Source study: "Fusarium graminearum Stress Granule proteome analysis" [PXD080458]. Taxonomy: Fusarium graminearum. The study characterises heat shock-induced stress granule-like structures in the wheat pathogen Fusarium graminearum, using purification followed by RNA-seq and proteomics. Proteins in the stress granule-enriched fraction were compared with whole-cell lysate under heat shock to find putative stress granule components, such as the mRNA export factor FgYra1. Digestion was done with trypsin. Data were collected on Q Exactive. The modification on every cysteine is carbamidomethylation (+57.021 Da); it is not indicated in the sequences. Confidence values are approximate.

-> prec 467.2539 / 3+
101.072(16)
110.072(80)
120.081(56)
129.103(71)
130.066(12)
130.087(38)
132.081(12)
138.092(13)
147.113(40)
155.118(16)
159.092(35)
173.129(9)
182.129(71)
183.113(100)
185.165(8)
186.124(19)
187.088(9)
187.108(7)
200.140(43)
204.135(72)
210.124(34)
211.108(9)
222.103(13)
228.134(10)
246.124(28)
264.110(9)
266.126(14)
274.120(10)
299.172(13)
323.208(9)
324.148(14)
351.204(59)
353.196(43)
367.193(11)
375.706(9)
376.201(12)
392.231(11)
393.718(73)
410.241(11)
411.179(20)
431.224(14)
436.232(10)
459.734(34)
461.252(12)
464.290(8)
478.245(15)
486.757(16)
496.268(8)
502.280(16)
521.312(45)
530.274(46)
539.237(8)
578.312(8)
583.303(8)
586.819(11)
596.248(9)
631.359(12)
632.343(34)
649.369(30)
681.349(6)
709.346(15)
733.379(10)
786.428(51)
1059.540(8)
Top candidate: QVISWHQGIFGK 99%
PTMs: none
Matched intensity: 73%
Cleavages seen: 10 of 11
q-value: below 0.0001
Fragment matches: 147.113 -> y1+; 204.135 -> y2+; 351.204 -> y3+; 464.290 -> y4+; 521.312 -> y5+; 649.369 -> y6+; 786.428 -> y7+; 393.718 -> y7++; 486.757 -> y8++; 1059.540 -> y9+; 530.274 -> y9++; 586.819 -> y10++; 228.134 -> b2+; 376.201 -> b6++; 129.103 -> y1-H2O+; 130.087 -> y1-NH3+; 186.124 -> y2-H2O+; 187.108 -> y2-NH3+; 632.343 -> y6-NH3+; 478.245 -> y8-NH3++; 210.124 -> b2-H2O+; 211.108 -> b2-NH3+; 323.208 -> b3-H2O+; 410.241 -> b4-H2O+; 733.379 -> b6-H2O+; 367.193 -> b6-H2O++; 431.224 -> b7-H2O++; 459.734 -> b8-H2O++; 101.072 -> a1+; 200.140 -> a2+; 461.252 -> p-H2O+++; 246.124 -> int(SW-CO); 266.126 -> int(HQ); 274.120 -> int(SW); 299.172 -> int(QGI); 324.148 -> int(WH); 411.179 -> int(SWH); 436.232 -> int(HQGI); 539.237 -> int(SWHQ); 110.072 -> immonium H; 120.081 -> immonium F; 159.092 -> immonium W